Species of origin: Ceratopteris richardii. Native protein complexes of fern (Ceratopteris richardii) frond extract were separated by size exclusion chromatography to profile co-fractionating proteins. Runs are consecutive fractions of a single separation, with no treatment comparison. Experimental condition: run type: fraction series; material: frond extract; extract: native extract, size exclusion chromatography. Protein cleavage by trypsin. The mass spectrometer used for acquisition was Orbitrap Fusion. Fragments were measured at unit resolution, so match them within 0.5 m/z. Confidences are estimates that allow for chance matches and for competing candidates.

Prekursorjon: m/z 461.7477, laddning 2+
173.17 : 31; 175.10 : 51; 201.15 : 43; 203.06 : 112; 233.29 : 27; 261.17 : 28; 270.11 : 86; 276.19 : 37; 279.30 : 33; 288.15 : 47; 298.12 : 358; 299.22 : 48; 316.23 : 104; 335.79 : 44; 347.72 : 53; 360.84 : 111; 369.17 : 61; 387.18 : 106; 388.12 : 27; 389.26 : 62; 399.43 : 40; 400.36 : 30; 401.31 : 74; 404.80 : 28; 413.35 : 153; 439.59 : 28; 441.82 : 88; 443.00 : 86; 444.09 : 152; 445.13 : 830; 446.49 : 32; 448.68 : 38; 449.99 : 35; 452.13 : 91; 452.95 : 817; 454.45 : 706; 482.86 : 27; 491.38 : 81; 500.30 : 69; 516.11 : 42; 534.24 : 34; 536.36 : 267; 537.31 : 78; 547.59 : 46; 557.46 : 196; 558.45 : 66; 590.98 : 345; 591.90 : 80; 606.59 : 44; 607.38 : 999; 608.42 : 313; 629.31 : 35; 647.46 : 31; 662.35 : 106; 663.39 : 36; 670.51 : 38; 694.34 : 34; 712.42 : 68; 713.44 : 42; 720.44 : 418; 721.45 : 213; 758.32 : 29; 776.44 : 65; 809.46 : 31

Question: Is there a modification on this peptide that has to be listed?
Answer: None to report.

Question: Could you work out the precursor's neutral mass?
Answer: 921.481 Da = 2 × (m/z − 1.00728).

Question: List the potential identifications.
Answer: DSIAFLEK
Assignment confidence: 0.99

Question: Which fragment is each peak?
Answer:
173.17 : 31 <unknown>; 175.10 : 51 <a2>; 201.15 : 43 <unknown>; 203.06 : 112 <b2>; 233.29 : 27 <unknown>; 261.17 : 28 <unknown>; 270.11 : 86 <unknown>; 276.19 : 37 <y2>; 279.30 : 33 <unknown>; 288.15 : 47 <a3>; 298.12 : 358 <b3-18>; 299.22 : 48 <unknown>; 316.23 : 104 <b3>; 335.79 : 44 <unknown>; 347.72 : 53 <unknown>; 360.84 : 111 <y6(2+)>; 369.17 : 61 <b4-18>; 387.18 : 106 <b4>; 388.12 : 27 <b4+i>; 389.26 : 62 <y3>; 399.43 : 40 <unknown>; 400.36 : 30 <unknown>; 401.31 : 74 <unknown>; 404.80 : 28 <unknown>; 413.35 : 153 <unknown>; 439.59 : 28 <unknown>; 441.82 : 88 <unknown>; 443.00 : 86 <unknown>; 444.09 : 152 <unknown>; 445.13 : 830 <unknown>; 446.49 : 32 <unknown>; 448.68 : 38 <unknown>; 449.99 : 35 <unknown>; 452.13 : 91 <unknown>; 452.95 : 817 <p-18(2+)>; 454.45 : 706 <unknown>; 482.86 : 27 <unknown>; 491.38 : 81 <unknown>; 500.30 : 69 <unknown>; 516.11 : 42 <unknown>; 534.24 : 34 <b5>; 536.36 : 267 <y4>; 537.31 : 78 <y4+i>; 547.59 : 46 <unknown>; 557.46 : 196 <unknown>; 558.45 : 66 <unknown>; 590.98 : 345 <unknown>; 591.90 : 80 <unknown>; 606.59 : 44 <unknown>; 607.38 : 999 <y5>; 608.42 : 313 <y5+i>; 629.31 : 35 <b6-18>; 647.46 : 31 <b6>; 662.35 : 106 <unknown>; 663.39 : 36 <unknown>; 670.51 : 38 <unknown>; 694.34 : 34 <unknown>; 712.42 : 68 <unknown>; 713.44 : 42 <unknown>; 720.44 : 418 <y6>; 721.45 : 213 <y6+i>; 758.32 : 29 <b7-18>; 776.44 : 65 <b7>; 809.46 : 31 <unknown>

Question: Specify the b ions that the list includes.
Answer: b2, b3, b4, b5, b6 and b7.

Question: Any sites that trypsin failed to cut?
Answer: None.

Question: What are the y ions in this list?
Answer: y2, y3, y4, y5 and y6.